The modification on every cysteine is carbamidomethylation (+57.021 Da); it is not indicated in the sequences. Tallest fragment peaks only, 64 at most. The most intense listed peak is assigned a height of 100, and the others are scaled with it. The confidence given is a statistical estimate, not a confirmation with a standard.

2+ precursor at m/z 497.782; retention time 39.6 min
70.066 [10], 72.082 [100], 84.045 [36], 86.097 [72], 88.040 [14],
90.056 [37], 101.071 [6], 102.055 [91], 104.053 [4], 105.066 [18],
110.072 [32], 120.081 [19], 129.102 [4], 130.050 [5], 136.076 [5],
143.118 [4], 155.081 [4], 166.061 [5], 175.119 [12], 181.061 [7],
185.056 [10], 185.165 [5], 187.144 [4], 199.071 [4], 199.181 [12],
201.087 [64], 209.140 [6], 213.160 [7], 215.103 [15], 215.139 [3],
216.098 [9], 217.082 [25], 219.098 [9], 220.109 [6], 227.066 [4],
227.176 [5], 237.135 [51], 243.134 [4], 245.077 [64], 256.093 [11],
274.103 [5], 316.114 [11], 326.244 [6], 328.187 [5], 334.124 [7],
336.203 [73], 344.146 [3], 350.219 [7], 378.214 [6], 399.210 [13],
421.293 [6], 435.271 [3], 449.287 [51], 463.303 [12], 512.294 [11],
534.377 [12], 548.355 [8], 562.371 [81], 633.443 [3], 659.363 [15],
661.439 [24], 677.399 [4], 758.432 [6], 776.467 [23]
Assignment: VHVILVDEA
Conf.: 99%
Modifications: none | Elemental formula: C45H75N11O14 | Calculated monoisotopic mass: 993.5495 Da | Explained intensity: 83% | Cleavages seen: 7 of 8 | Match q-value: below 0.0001
Fragment ions: 90.056 [y1]; 219.098 [y2]; 334.124 [y3]; 659.363 [y6]; 758.432 [y7]; 237.135 [b2]; 336.203 [b3]; 449.287 [b4]; 562.371 [b5]; 661.439 [b6]; 776.467 [b7]; 201.087 [y2-H2O]; 316.114 [y3-H2O]; 209.140 [a2]; 421.293 [a4]; 534.377 [a5]; 633.443 [a6]; 185.165 [VI-CO internal]; 199.181 [IL-CO internal]; 213.160 [VI internal]; 215.103 [VD internal]; 217.082 [DE-CO internal]; 227.066 [DE-H2O internal]; 227.176 [IL internal]; 245.077 [DE internal]; 326.244 [VIL internal]; 328.187 [LVD internal]; 344.146 [VDE internal]; 350.219 [HVI internal]; 463.303 [HVIL internal]; 72.082 [Imm-V]; 84.045 [Imm-E-H2O]; 86.097 [Imm-L/I]; 88.040 [Imm-D]; 102.055 [Imm-E]; 110.072 [Imm-H]

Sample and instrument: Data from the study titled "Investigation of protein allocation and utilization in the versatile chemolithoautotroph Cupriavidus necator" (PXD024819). The sample was taken from Cupriavidus necator H16. Conditions of this sample: strain: H16 (DSM 428); genome: GCA_000009285.2; material: whole cells; setting: chemostat steady state; medium: minimal medium, ammonium limitation (fructose carbon source); dilution rate: 0.25 per hour. Proteolytic enzyme: trypsin. Peptides were fragmented with HCD and the spectra were recorded on Q Exactive HF.